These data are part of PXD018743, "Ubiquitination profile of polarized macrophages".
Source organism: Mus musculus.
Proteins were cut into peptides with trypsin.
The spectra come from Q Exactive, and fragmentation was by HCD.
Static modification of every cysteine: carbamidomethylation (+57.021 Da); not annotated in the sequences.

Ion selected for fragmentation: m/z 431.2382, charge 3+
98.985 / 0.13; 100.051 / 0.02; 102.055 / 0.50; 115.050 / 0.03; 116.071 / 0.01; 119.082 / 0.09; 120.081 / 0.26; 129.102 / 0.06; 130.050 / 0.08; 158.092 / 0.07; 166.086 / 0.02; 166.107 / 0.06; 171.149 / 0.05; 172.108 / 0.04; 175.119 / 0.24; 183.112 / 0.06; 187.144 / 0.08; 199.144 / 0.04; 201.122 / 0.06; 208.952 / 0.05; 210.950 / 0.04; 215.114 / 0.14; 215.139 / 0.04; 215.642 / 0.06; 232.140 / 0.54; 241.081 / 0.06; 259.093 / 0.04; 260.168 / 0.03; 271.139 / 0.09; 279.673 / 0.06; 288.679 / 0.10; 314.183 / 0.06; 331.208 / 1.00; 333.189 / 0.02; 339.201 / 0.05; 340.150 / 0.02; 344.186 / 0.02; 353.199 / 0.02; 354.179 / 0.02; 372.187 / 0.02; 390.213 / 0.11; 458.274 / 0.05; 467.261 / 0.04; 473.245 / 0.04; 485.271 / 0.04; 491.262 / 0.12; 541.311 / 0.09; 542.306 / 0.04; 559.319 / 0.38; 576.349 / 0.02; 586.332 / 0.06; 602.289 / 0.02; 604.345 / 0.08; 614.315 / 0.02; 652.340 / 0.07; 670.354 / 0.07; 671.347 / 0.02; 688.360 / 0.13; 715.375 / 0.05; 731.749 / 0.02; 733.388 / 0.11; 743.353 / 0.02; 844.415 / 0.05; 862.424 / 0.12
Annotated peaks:
m/z 102.055: immonium E
m/z 120.081: immonium F
m/z 158.092: y1-NH3
m/z 166.107: y3 2+
m/z 171.149: int(VV-CO)
m/z 175.119: y1
m/z 187.144: int(TI-CO)
m/z 199.144: int(VV)
m/z 215.114: y2-NH3
m/z 215.139: int(TI)
m/z 215.642: y4 2+
m/z 232.140: y2
m/z 241.081: int(EE-H2O)
m/z 259.093: int(EE)
m/z 314.183: y3-NH3
m/z 331.208: y3
m/z 390.213: b2
m/z 473.245: b3-H2O
m/z 491.262: b3
m/z 541.311: y5-H2O
m/z 559.319: y5
m/z 576.349: a4
m/z 586.332: b4-H2O
m/z 604.345: b4
m/z 670.354: y6-H2O
m/z 688.360: y6
m/z 715.375: b5-H2O
m/z 733.388: b5
m/z 844.415: b6-H2O
m/z 862.424: b6
Suggested sequence: FK(gg)TIEEVVGR - 99%
Molecular formula: C57H94N16O18
Error: -0.3 ppm
Share of listed intensity explained: 76%
Backbone bonds with an ion: 8 of 9
From protein: Aldehyde dehydrogenase, mitochondrial (Aldh2, P47738)
Location: 429-438
Taxon: Mus musculus
Observed mass: 1290.693 Da
Stretches of unproven order: F1-K2